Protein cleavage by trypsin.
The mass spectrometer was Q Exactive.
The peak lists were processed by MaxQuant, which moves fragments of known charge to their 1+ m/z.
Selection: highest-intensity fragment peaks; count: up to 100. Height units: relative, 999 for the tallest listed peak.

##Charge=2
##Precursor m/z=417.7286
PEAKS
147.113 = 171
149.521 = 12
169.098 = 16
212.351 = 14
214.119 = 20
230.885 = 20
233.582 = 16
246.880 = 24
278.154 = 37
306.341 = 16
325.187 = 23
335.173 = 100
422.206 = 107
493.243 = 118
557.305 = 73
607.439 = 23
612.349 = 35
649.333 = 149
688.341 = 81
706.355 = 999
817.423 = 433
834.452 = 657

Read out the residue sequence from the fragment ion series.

The neutral mass calculated from the precursor m/z 417.7286 and charge 2+ is 833.443 Da.

y ions: C-terminus first, starting mass water plus a proton (19.018):
y1 147.113: +128.095 = K
y2 278.154: +131.041 = M
y3 335.173: +57.019 = G
y4 422.206: +87.033 = S
y5 493.243: +71.037 = A
y? 649.333: +156.090 = a gap (could be R, or G + V, in either order)
y? 706.355: +57.022 = G
From the last y ion to the whole peptide (MH+): 128.09 = K

Reading the b ions from the N-terminus, with a proton (1.007) as the start:
b? 557.305: +556.298 = a stretch of undetermined residues
b? 688.341: +131.036 = M
Difference between MH+ less water and the last b ion: 128.10 = K

Putting the steps together: KG[156.090 Da]ASGMK. This is not a full sequence.

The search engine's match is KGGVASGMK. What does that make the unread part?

Gap 156.090 -> GV (156.090)
Its calculated mass is 833.443 Da, and the precursor gives 833.443.

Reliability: 0.99
Marked peaks: y8 = 706.355; parent = 834.452; y1 = 147.113; y7 = 649.333; y5 = 493.243; y4 = 422.206; y3 = 335.173; b8 = 688.341; b7 = 557.305; y2 = 278.154; b4-NH3 = 325.187; internal GGV = 214.119; b2-NH3 = 169.098